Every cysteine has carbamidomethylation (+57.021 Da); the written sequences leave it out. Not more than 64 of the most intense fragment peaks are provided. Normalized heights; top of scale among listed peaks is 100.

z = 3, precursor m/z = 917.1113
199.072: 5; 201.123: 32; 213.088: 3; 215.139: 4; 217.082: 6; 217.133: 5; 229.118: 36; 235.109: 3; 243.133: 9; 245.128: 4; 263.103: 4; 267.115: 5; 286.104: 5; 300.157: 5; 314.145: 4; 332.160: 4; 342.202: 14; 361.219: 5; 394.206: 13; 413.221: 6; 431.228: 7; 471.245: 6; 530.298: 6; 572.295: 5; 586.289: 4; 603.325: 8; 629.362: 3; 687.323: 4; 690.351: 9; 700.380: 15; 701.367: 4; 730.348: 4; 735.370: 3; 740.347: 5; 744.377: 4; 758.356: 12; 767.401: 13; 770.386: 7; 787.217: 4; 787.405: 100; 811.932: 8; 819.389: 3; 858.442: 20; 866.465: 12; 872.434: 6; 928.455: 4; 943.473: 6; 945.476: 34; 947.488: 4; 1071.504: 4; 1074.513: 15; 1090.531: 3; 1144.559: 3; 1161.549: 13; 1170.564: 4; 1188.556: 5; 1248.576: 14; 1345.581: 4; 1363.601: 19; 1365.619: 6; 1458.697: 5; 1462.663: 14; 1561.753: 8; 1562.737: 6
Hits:
- DLLETDAPFSVVVDSSESAPSNQSVR, 99%
Backbone bonds with an ion: 18 of 25
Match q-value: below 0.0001
From protein: phosphoenolpyruvate mutase (pepM, Q1LMD9)
Taxon: Cupriavidus metallidurans
Precursor neutral mass: 2748.312 Da
Peaks accounted for:
361.22: y3
603.33: y5
690.35: y6
787.41: y7
394.21: y7^2+
858.44: y8
945.48: y9
1074.51: y10
1161.55: y11
1248.58: y12
1363.60: y13
1462.66: y14
1561.75: y15
229.12: b2
342.20: b3
471.25: b4
572.30: b5
687.32: b6
758.36: b7
586.29: y5-17
770.39: y7-17
928.46: y9-17
1345.58: y13-18
740.35: b7-18
1071.50: b10-18
1170.56: b11-18
201.12: a2
199.07: int TD-18
215.14: int LE-28
217.08: int TD
217.13: int PF-28
235.11: int FS
243.13: int LE
245.13: int PF
332.16: int PFS
431.23: int PFSV
530.30: int PFSVV
629.36: int PFSVVV

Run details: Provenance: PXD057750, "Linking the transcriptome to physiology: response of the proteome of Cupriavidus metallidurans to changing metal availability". Source species: Cupriavidus metallidurans CH34. Conditions of this sample: medium: Tris-buffered mineral salt medium with sodium gluconate. The digest was prepared with trypsin. Precursors were fragmented using HCD; instrument: Orbitrap Exploris 480.